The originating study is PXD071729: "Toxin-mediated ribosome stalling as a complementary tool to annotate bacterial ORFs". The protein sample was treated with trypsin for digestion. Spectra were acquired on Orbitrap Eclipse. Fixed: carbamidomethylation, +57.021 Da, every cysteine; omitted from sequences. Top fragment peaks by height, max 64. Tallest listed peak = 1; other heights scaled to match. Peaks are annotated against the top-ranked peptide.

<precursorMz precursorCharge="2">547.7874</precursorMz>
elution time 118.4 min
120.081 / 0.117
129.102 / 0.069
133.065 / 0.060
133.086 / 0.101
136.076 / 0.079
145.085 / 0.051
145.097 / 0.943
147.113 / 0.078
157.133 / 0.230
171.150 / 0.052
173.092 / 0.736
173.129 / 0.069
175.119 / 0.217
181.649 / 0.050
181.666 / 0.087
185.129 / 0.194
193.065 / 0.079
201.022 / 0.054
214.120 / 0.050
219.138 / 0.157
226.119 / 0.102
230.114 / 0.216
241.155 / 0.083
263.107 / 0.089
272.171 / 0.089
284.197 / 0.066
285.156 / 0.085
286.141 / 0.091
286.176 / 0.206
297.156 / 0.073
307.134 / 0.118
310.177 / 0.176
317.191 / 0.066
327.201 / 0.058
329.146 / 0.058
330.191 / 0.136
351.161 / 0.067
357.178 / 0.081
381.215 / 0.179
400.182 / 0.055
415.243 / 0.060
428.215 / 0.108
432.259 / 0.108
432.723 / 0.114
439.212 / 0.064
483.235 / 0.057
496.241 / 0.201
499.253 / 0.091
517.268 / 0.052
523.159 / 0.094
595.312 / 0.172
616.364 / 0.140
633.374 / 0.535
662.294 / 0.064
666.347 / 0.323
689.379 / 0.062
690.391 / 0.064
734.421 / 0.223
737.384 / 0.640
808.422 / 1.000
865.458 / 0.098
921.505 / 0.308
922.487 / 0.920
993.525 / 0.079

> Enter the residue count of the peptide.
10 residues long.

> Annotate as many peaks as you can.
175.119 is y1, 633.374 is y5, 317.191 is y5++, 734.421 is y6, 865.458 is y7, 922.487 is y8, 993.525 is y9, 173.092 is b2, 230.114 is b3, 145.097 is a2, 136.076 is imm Y

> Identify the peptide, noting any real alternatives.
TAGMTPYVVR (99%)
Apparently also in the isolation window: TAIAAAVDAYK [z=2] - 147.113 is y1, 286.176 is b3, 310.177 is y2, 381.215 is y3, 496.241 is y4, 595.312 is y5, 666.347 is y6, 737.384 is y7, 808.422 is y8, 921.505 is y9